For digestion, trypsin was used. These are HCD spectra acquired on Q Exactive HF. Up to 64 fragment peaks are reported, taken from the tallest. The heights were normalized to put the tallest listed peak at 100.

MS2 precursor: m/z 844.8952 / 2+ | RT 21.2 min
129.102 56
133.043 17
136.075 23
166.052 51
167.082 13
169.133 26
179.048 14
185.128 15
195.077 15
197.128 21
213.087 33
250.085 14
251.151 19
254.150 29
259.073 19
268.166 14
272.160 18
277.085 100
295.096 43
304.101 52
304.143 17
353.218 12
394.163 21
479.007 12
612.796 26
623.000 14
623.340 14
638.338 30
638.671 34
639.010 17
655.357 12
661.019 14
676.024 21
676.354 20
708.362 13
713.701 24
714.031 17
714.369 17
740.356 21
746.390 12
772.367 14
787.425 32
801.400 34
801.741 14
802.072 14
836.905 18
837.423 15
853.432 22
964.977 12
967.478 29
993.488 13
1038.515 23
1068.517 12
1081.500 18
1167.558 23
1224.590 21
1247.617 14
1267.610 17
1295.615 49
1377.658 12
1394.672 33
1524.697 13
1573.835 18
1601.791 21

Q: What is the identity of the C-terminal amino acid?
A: Methionine, M.

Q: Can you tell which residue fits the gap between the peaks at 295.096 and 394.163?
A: That is a gap of 99.067, so it matches valine (V) (residue mass 99.068).

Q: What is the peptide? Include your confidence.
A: ITGTHTEINAEGAVEM[Oxidation]
Estimated probability: 99%
Other contenders: nothing close

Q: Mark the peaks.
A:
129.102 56 ?
133.043 17 ?
136.075 23 ?
166.052 51 y1
167.082 13 ?
169.133 26 ?
179.048 14 ?
185.128 15 ?
195.077 15 ?
197.128 21 b2-H2O
213.087 33 ?
250.085 14 ?
251.151 19 ?
254.150 29 b3-H2O
259.073 19 ?
268.166 14 ?
272.160 18 b3
277.085 100 y2-H2O
295.096 43 y2
304.101 52 ?
304.143 17 ?
353.218 12 ?
394.163 21 y3
479.007 12 ?
612.796 26 b12^2+
623.000 14 ?
623.340 14 ?
638.338 30 ?
638.671 34 ?
639.010 17 ?
655.357 12 ?
661.019 14 ?
676.024 21 ?
676.354 20 ?
708.362 13 ?
713.701 24 ?
714.031 17 ?
714.369 17 ?
740.356 21 b7
746.390 12 ?
772.367 14 ?
787.425 32 ?
801.400 34 ?
801.741 14 ?
802.072 14 ?
836.905 18 ?
837.423 15 ?
853.432 22 b8
964.977 12 ?
967.478 29 b9
993.488 13 ?
1038.515 23 b10
1068.517 12 ?
1081.500 18 ?
1167.558 23 b11
1224.590 21 b12
1247.617 14 ?
1267.610 17 ?
1295.615 49 b13
1377.658 12 b14-NH3
1394.672 33 b14
1524.697 13 ?
1573.835 18 ?
1601.791 21 ?